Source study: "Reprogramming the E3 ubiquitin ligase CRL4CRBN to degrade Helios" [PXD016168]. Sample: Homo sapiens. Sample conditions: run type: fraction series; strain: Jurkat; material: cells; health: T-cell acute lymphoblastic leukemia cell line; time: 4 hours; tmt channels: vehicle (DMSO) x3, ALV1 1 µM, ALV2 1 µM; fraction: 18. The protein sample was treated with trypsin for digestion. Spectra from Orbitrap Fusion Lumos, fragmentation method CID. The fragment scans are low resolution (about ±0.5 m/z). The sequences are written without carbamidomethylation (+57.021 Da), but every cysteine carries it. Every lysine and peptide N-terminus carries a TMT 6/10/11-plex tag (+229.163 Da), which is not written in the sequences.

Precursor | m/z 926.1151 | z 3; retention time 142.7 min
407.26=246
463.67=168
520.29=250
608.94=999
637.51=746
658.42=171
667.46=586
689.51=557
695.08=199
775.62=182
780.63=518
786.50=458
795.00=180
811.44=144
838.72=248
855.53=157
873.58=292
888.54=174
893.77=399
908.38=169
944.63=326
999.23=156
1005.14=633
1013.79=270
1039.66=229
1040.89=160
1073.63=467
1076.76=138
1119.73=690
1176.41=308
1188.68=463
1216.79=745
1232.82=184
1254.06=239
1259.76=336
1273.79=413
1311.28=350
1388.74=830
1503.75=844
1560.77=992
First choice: IGEEQSAEDAEDGPPELLFIHGGH
ID confidence: 99%
Precursor error: +1.6 ppm | Explained intensity: 78% | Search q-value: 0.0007 | Source protein: Histone-binding protein RBBP7 (RBBP7, Q16576) | Location: 349-372
Labelled peaks: 608.94 is y11²⁺ | 1560.77 is b13 | 1503.75 is b12 | 1388.74 is b11 or y13 | 637.51 is y12²⁺ | 1216.79 is y11 | 1119.73 is y10 | 667.46 is y6 | 780.63 is y7 | 1073.63 is b8 | 1188.68 is b9 | 786.50 is b5 | 1273.79 is y12 | 893.77 is y8 | 1311.28 is b23²⁺ | 1259.76 is b10 | 944.63 is b7 | 873.58 is b6 | 520.29 is y5 | 407.26 is y4 | 1254.06 is b21²⁺ | 695.08 is y13²⁺ | 795.00 is y15²⁺ | 658.42 is b4 | 463.67 is y13³⁺ | 855.53 is b6-H2O | 999.23 is b17²⁺